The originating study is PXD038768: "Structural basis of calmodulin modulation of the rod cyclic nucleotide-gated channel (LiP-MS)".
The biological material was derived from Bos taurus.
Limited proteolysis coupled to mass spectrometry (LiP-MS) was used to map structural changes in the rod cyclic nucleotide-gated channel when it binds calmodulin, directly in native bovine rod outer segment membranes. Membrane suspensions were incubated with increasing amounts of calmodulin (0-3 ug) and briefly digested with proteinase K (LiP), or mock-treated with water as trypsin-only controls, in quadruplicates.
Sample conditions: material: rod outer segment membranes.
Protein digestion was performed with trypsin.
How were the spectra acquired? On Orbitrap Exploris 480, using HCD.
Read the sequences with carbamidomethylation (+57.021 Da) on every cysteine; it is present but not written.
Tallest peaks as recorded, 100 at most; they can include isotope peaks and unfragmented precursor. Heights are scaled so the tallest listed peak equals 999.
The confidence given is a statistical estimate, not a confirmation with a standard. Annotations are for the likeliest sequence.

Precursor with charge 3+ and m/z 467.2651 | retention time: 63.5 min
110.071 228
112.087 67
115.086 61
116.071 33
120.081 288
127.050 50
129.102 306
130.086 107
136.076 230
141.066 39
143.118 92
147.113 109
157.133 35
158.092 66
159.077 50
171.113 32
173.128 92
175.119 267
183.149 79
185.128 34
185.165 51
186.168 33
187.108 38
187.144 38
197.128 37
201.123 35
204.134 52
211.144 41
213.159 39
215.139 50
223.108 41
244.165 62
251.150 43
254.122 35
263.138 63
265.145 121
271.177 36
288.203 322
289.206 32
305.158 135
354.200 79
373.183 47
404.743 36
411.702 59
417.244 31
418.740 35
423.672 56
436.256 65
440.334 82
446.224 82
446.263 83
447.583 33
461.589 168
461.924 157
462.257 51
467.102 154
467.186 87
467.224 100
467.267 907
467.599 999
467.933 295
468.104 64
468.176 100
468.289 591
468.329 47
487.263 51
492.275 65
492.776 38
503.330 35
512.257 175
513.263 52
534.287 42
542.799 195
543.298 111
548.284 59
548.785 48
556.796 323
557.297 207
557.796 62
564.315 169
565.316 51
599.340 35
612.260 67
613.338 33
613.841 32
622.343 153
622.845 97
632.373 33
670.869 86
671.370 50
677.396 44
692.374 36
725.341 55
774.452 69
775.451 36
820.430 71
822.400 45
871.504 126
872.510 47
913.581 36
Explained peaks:
175.119 → y1
288.203 → y2
417.244 → y3
564.315 → y4
677.396 → y5
774.452 → y6
871.504 → y7
436.256 → y7^2
622.343 → y10^2
373.183 → b3
265.145 → b4^2
418.740 → b7^2
492.275 → b8^2
556.796 → b9^2
613.338 → b10^2
158.092 → y1-NH3
271.177 → y2-NH3
512.257 → b4-NH3
305.158 → b5-NH3^2
548.284 → b9-NH3^2
461.589 → p-NH3^3
467.267 → p^3
183.149 → int PI-CO
211.144 → int PI
112.087 → immonium R-NH3
120.081 → immonium F
289.206 → y2 M+1
461.924 → p-NH3^3 M+1
462.257 → p-NH3^3 M+2
467.599 → p^3 M+1
467.933 → p^3 M+2
492.776 → b8^2 M+1
513.263 → b4-NH3 M+1
548.785 → b9-NH3^2 M+1
557.297 → b9^2 M+1
557.796 → b9^2 M+2
565.316 → y4 M+1
613.841 → b10^2 M+1
622.845 → y10^2 M+1
775.451 → y6 M+1
872.510 → y7 M+1
Assignment: RSERPPIFEIR (confident)
Mods: none; Molecular formula: C62H102N20O17; Monoisotopic mass: 1398.7732 Da; Precursor mass error: +0.2 ppm; Matched intensity: 56%; Cleavages seen: 9 of 10; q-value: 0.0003; Order not shown by the fragments: S2-E3